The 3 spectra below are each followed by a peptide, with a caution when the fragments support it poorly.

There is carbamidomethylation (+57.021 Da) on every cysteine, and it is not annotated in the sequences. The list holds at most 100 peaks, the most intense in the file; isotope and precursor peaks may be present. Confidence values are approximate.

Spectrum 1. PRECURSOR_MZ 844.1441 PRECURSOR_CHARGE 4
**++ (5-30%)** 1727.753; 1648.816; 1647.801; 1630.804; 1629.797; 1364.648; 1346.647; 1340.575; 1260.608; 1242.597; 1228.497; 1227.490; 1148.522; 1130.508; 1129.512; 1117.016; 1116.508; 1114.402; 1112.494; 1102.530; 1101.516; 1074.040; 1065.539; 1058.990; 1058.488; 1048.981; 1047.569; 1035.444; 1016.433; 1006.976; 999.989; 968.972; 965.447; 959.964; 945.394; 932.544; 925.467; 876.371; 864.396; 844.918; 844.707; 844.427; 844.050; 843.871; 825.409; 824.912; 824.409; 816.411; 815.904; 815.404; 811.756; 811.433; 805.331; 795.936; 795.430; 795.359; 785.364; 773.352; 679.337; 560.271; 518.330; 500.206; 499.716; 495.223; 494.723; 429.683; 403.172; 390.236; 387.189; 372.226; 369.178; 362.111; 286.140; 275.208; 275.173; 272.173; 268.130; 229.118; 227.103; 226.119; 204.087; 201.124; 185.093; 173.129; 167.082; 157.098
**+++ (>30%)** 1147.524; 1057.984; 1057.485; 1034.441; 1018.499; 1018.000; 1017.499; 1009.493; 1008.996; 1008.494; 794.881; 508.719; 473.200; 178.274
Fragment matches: y2 +KK at 275.208, y3 +D at 390.236, y4 +K at 518.330, y8 at 932.544, y9 +D at 1047.569, y12 +DSD at 1364.648, y15 +PSV at 1647.801, y15²⁺ at 824.409, y17²⁺ +TT[+79.9663] at 965.447, y19²⁺ +PS at 1057.485, b8 at 805.331, b8²⁺ at 403.172, b9 +A at 876.371, b11 +SA at 1034.441, b12 +I at 1147.524, b13 +I at 1260.608, b14²⁺ +P at 679.337, y3-H2O at 372.226, y12-H2O at 1346.647, y15-H2O at 1629.797, y15-H2O²⁺ at 815.404, y18-H3PO4²⁺ at 959.964, y19-H3PO4²⁺ at 1008.494, b2-NH3 at 226.119, b9-H2O²⁺ at 429.683, b10-H2O at 945.394, b10-H2O²⁺ at 473.200, b11-H2O at 1016.433, b11-H2O²⁺ at 508.719, b12-H2O at 1129.512, b13-H2O at 1242.597, PS-CO internal at 157.098, PS-H2O internal at 167.082, PS internal at 185.093, PST-H2O internal at 268.130, PST internal at 286.140, y15-H2O²⁺ M+1 at 815.904, y15-H2O²⁺ M+2 at 816.411, y15²⁺ M+1 at 824.912, y15²⁺ M+2 at 825.409, y19-H3PO4²⁺ M+1 at 1008.996, y19-H3PO4²⁺ M+2 at 1009.493, b11 M+1 at 1035.444, y19²⁺ M+1 at 1057.984, y19²⁺ M+2 at 1058.488, y19²⁺ M+3 at 1058.990, b12-H2O M+1 at 1130.508, b12 M+1 at 1148.522, y15-H2O M+1 at 1630.804, y15 M+1 at 1648.816
Leading candidate: NKDSGSDTASAIIPSTT[+79.9663]PSVDSDDESVVKDKK
Probability: 50%
Other candidates: NKDSGSDTASAIIPSTTPS[+79.9663]VDSDDESVVKDKK (confidence 25%); NKDSGSDTASAIIPSTTPSVDS[+79.9663]DDESVVKDKK (confidence 10%); NKDSGSDTAS[+79.9663]AIIPSTTPSVDSDDESVVKDKK (confidence 5%)

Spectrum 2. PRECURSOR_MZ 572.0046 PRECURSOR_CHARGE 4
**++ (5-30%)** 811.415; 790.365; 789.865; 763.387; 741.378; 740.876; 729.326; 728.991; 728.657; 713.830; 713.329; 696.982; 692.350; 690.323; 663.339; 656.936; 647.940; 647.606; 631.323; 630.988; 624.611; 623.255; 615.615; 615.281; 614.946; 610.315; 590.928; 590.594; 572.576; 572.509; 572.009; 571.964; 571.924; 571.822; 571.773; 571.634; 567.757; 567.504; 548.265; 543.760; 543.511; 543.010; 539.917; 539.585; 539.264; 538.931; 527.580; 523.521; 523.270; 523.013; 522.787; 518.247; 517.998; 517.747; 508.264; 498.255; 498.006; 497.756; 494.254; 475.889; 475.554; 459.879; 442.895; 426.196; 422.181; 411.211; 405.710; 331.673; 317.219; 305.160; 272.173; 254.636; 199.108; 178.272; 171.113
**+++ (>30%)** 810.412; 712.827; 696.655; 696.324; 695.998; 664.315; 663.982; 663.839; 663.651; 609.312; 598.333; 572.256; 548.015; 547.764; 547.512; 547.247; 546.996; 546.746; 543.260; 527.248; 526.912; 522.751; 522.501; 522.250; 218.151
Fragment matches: y2 +AK at 218.151, y3 +V at 317.219, y6 +SGH at 598.333, y8 +PD at 810.412, y8²⁺ at 405.710, y13²⁺ at 712.827, y13³⁺ at 475.554, y15²⁺ +PG at 789.865, y15³⁺ at 526.912, y20³⁺ at 728.657, y20⁴⁺ at 546.746, b2 +TP at 199.108, b18³⁺ at 656.936, y13-H3PO4²⁺ at 663.839, y14-H3PO4²⁺ at 692.350, y15-H3PO4²⁺ at 740.876, b6-H3PO4 at 609.312, b6-H3PO4²⁺ at 305.160, b8-H3PO4 at 763.387, b8-H2O²⁺ at 422.181, a2 at 171.113, p-H3PO4⁴⁺ at 547.512, p-H2O⁴⁺ at 567.504, p⁴⁺ at 572.009, y13³⁺ M+1 at 475.889, y15³⁺ M+1 at 527.248, y15³⁺ M+2 at 527.580, y20⁴⁺ M+1 at 546.996, y20⁴⁺ M+2 at 547.247, p-H3PO4⁴⁺ M+1 at 547.764, p-H3PO4⁴⁺ M+2 at 548.015, p-H3PO4⁴⁺ M+3 at 548.265, p-H2O⁴⁺ M+1 at 567.757, p⁴⁺ M+1 at 572.256, p⁴⁺ M+2 at 572.509, b6-H3PO4 M+1 at 610.315, y13²⁺ M+1 at 713.329, y13²⁺ M+2 at 713.830, y20³⁺ M+1 at 728.991, y20³⁺ M+2 at 729.326, y15-H3PO4²⁺ M+1 at 741.378, y15²⁺ M+1 at 790.365, y8 M+1 at 811.415
Leading candidate: TPGRQS[+79.9663]PGPGHRS[+79.9663]PDSGHVAK
Probability: 85%
Other candidates: T[+79.9663]PGRQSPGPGHRS[+79.9663]PDSGHVAK (confidence 15%)
Modified residues: phosphorylation on S6 and phosphorylation on S13

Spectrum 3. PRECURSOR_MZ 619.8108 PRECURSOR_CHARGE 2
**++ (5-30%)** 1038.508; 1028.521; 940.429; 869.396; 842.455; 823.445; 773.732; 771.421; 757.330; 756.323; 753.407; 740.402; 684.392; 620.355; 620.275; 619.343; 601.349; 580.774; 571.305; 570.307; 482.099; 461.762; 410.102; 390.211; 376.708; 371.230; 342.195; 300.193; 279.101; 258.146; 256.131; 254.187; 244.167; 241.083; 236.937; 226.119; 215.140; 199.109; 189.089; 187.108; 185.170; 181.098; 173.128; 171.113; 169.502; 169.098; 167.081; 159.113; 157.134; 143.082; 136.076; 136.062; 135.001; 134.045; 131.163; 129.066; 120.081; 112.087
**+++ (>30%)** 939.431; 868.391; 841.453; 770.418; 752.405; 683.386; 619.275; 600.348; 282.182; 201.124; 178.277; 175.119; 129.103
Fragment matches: y1 +R at 175.119, y3 +SQ at 390.211, y5 +PI at 600.348, y7 +ST[+79.9663] at 868.391, y8 +A at 939.431, y9 +V at 1038.508, b2 +LS at 201.124, b3 +V at 300.193, b4 +A at 371.230, y6-H3PO4 at 683.386, y6-H3PO4²⁺ at 342.195, y7-H3PO4 at 770.418, y8-H3PO4 at 841.453, b3-H2O at 282.182, a2 at 173.128, SV-CO internal at 159.113, SV-H2O internal at 169.098, VA internal at 171.113, SV internal at 187.108, SVA internal at 258.146, immonium R-NH3 at 112.087, y5 M+1 at 601.349, y6-H3PO4 M+1 at 684.392, y7-H3PO4 M+1 at 771.421, y8-H3PO4 M+1 at 842.455, y7 M+1 at 869.396, y8 M+1 at 940.429
Leading candidate: LSVAST[+79.9663]PISQR
Probability: 99%
Modified residues: phosphorylation on T6

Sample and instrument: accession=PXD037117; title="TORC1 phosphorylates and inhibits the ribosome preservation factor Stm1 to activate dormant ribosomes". The study's record names Saccharomyces cerevisiae and Homo sapiens. For these measurements the instrument was Orbitrap Fusion Lumos.